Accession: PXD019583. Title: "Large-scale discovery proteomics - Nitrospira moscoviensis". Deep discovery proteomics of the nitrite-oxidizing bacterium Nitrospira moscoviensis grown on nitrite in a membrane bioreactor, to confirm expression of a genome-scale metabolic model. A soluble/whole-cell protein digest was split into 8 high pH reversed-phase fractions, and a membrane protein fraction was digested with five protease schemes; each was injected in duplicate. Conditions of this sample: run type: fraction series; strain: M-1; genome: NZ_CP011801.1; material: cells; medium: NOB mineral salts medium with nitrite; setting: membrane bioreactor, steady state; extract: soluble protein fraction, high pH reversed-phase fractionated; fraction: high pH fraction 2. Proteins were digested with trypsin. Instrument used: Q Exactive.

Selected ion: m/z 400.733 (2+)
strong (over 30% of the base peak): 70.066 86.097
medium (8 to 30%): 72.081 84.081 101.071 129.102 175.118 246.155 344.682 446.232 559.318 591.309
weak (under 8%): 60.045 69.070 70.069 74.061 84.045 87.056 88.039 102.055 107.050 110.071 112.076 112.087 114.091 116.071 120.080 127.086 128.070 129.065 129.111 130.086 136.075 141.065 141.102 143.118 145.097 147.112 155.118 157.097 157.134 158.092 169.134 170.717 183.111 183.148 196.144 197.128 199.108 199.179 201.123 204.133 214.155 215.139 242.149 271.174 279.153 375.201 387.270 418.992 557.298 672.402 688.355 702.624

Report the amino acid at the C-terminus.
That is arginine (R).

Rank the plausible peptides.
GALLAEAR
Probability: 99%
Also possible: none found

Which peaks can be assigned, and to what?
86.097	immonium L/I
175.118	y1
446.232	y4
559.318	y5
246.155	y2
101.071	a2
242.149	b3
129.065	b2
158.092	y1-NH3
375.201	y3
84.045	immonium E-H2O
102.055	immonium E
112.087	immonium R-NH3
214.155	a3
672.402	y6
129.111	immonium R

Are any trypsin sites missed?
Zero missed sites.

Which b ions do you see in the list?
b2 and b3.

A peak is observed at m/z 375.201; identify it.
Identity of m/z 375.201: y3 - the last 3 residues (EAR), charge 1+.